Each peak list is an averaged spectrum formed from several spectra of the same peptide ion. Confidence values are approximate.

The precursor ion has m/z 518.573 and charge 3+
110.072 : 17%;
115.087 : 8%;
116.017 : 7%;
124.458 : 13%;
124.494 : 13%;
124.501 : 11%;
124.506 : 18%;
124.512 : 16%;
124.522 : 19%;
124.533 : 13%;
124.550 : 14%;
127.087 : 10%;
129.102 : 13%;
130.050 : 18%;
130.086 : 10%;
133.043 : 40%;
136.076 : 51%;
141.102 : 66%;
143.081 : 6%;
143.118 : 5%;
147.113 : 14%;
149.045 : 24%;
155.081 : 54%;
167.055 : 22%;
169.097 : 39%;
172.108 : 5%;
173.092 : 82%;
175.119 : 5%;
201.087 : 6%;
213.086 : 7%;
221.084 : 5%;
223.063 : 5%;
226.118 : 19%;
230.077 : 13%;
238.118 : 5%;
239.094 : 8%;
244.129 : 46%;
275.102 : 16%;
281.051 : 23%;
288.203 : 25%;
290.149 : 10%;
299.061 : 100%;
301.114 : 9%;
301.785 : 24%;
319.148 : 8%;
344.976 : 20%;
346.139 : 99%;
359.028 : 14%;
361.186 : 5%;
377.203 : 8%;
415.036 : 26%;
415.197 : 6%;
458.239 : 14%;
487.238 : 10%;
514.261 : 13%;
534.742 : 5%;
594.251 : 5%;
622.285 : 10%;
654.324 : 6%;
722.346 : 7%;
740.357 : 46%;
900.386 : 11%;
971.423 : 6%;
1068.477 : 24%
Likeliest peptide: PAPGYPAC(+57.02)PEHTEK
Chance of being right: 99%
Mods: carbamidomethylation on C8 | Elemental formula: C68H100N18O22S | Monoisotopic mass: 1552.6980 Da | Bonds covered: 8 of 13
Marked peaks: 147.113 y1; 377.203 y3; 514.261 y4; 740.357 y6; 900.386 y7; 971.423 y8; 1068.477 y9; 534.742 y9(2+); 169.097 b2; 654.324 b7; 129.102 y1-18; 130.086 y1-17; 722.346 y6-18; 141.102 a2; 226.118 internal APG; 415.197 internal PGYP; 594.251 internal PEHTE; 110.072 immonium H; 133.043 immonium C(cam); 136.076 immonium Y

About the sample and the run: The sample originates from Escherichia coli. Precursor fragmentation: HCD.